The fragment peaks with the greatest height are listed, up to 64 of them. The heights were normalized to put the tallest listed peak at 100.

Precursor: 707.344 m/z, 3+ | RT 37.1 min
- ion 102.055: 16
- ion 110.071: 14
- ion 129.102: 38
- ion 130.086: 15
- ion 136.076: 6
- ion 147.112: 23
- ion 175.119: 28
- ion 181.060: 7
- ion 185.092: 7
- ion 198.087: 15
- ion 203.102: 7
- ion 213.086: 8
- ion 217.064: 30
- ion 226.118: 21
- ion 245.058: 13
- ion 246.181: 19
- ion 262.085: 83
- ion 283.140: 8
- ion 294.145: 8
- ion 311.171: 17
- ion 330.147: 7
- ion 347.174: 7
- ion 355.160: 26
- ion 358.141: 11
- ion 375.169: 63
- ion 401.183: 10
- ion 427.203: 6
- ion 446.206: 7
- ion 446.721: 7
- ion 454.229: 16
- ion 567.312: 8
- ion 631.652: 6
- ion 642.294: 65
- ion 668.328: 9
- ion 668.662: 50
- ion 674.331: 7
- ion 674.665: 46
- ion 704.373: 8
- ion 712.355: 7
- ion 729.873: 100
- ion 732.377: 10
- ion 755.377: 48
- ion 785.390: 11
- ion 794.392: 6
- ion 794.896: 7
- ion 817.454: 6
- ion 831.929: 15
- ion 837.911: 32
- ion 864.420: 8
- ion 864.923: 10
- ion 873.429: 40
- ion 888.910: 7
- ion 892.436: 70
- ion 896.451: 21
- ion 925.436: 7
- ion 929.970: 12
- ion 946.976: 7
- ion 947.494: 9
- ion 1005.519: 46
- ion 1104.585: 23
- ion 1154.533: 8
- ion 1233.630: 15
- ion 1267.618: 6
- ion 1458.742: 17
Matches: {"M(+15.99)NLASEPQEVLHIGSAHN(+0.98)R": 0.95}
Elemental formula: C88H142N28O31S; Calculated mass: 2119.0117 Da; Bonds covered: 13 of 18; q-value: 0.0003; Residues whose order the peaks leave open: M1-N2, P7-Q8, G14-A16, H17-N18
Peak annotations: 102.055 [Imm-E], 110.071 [Imm-H], 175.119 [y(1)], 198.087 [b(2)-CH4SO], 226.118 [int PQ], 245.058 [b(2)-NH3], 262.085 [b(2)], 311.171 [b(3)-CH4SO], 347.174 [a(3)], 355.160 [int EPQ], 358.141 [b(3)-NH3], 375.169 [b(3)], 427.203 [y(3)], 446.206 [b(4)], 446.721 [y(8)++], 454.229 [int PQEV], 567.312 [int PQEVL], 642.294 [y(6)], 704.373 [int PQEVLH], 729.873 [y(13)++], 755.377 [y(7)], 785.390 [y(14)-H2O++], 794.392 [y(14)++], 794.896 [y(14)++ isotope], 837.911 [y(15)++], 864.420 [y(16)-H2O++], 864.923 [y(16)-NH3++], 873.429 [y(16)++], 892.436 [y(8)], 929.970 [y(17)++], 1005.519 [y(9)], 1104.585 [y(10)], 1233.630 [y(11)], 1458.742 [y(13)]

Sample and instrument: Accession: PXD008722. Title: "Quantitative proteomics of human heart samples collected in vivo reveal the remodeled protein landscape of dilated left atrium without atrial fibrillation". Sampled organism(s): Homo sapiens. Cleaved with trypsin. Instrument: Q Exactive, HCD.